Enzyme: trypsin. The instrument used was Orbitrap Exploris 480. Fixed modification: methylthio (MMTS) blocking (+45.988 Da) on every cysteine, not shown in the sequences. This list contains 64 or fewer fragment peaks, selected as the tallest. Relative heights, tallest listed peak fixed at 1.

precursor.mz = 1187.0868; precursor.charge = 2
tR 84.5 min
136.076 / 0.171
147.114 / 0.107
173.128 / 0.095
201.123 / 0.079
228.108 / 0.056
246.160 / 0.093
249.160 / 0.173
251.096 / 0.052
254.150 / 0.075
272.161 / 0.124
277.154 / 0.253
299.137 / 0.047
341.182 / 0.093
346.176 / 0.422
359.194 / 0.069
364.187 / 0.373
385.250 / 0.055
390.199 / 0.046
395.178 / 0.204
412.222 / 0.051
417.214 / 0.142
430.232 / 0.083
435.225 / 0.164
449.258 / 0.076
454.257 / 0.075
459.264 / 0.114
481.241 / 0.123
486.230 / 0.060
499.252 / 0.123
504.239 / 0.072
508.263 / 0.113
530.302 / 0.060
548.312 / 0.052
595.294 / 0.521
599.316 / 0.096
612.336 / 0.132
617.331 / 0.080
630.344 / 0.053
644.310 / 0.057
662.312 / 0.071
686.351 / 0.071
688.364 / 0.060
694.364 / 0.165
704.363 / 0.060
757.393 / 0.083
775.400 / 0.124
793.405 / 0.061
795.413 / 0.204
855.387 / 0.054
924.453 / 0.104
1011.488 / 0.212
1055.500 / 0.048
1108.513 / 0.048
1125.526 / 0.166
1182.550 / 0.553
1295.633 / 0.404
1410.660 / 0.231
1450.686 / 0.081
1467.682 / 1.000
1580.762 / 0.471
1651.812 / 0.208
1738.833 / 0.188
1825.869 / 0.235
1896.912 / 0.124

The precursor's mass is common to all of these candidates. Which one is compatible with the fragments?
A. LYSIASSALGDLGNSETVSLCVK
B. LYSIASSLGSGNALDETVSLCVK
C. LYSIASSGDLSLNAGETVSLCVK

Option A: LYSIASSALGDLGNSETVSLCVK. Matched b and y fragment ions: 22 for A, 14 for B and 14 for C.

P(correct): 99%
Matched peaks:
- 1467.68: y14
- 1182.55: y11
- 595.29: y5
- 1580.76: y15
- 346.18: b3-H2O
- 1295.63: y12
- 364.19: b3
- 277.15: b2
- 1825.87: y18
- 1410.66: y13
- 1011.49: y9
- 1651.81: y16
- 795.41: y7
- 395.18: y3
- 1738.83: y17
- 249.16: a2
- 136.08: immonium Y
- 1125.53: y10
- 694.36: y6
- 435.23: internal YSIA
- 775.40: b8-H2O
- 1896.91: y19
- 272.16: internal SIA
- 459.26: b4-H2O
- 508.26: y4
- 147.11: y1
- 924.45: y8
- 173.13: internal SI-CO
- 617.33: b6-H2O
- 201.12: internal SI
- 254.15: internal SIA-H2O
- 359.19: internal SIAS
- 793.41: b8
- 530.30: b5-H2O
- 704.36: b7-H2O
- 548.31: b5
- 1108.51: y10-NH3